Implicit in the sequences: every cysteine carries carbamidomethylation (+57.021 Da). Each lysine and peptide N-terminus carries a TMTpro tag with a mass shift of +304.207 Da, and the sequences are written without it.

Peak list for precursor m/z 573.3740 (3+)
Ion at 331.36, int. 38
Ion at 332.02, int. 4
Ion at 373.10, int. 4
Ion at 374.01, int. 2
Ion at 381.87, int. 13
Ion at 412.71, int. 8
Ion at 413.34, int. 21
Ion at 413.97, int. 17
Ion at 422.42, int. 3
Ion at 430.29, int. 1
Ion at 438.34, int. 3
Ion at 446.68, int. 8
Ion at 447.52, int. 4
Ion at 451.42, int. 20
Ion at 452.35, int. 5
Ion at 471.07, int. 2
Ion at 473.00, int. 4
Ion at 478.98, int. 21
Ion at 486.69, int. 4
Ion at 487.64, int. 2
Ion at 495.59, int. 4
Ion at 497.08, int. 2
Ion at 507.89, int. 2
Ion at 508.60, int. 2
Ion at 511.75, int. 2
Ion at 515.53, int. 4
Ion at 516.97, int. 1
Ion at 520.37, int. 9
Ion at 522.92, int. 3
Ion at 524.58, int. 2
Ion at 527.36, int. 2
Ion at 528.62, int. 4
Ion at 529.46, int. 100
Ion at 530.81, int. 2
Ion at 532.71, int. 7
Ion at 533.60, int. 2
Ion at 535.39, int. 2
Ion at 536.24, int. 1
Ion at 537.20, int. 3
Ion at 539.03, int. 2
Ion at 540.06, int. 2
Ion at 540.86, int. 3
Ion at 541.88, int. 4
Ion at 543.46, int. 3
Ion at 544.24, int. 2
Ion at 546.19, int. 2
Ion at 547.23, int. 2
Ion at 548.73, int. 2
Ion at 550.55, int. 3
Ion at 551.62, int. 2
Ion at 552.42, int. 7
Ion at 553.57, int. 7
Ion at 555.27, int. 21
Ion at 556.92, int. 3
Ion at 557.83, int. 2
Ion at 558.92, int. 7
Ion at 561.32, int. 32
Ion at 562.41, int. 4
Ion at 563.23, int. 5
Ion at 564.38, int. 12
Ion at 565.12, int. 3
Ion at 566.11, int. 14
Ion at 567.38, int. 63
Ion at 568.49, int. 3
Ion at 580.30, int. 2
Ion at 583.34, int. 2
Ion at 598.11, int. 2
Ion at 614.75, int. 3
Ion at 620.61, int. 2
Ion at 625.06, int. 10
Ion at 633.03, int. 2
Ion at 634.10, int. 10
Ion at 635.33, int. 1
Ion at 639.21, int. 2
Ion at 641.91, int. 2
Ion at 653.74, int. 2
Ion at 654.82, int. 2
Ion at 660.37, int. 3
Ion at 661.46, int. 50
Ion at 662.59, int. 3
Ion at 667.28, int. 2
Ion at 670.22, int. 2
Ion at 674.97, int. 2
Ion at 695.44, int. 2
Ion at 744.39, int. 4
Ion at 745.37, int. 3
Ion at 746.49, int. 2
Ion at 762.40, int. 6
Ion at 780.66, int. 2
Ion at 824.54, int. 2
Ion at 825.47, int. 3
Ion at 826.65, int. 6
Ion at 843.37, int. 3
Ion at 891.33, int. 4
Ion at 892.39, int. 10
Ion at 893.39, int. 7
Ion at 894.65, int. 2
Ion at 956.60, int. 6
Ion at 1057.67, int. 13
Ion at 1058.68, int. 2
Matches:
1. INTPLLTPLK, 99%
Modified residues: only the fixed ones; Formula: C68[13C]14H142N14[15N]4O20; Precursor mass error: +0.2 ppm; Share of listed intensity explained: 53%; Bonds covered: 6 of 9; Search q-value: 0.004; Species: Homo sapiens; Observed mass: 1717.100 Da
Annotation:
mz,ion
331.36,y3++
381.87,y4++
413.34,b5-H2O++
438.34,y5++
451.42,y1
452.35,y1 M+1
478.98,b6++
520.37,b7-H2O++
529.46,b7++
543.46,y7++
564.38,y2
567.38,prec-H2O+++
661.46,y3
662.59,y3 M+1
956.60,b6
1057.67,b7
1058.68,b7 M+1

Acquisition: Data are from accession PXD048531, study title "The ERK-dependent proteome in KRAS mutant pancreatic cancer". The sample derives from Homo sapiens. Enzyme: trypsin. Peptides were fragmented with CID and the spectra were recorded on Orbitrap Fusion Lumos. Fragment m/z values are accurate only to about 0.5.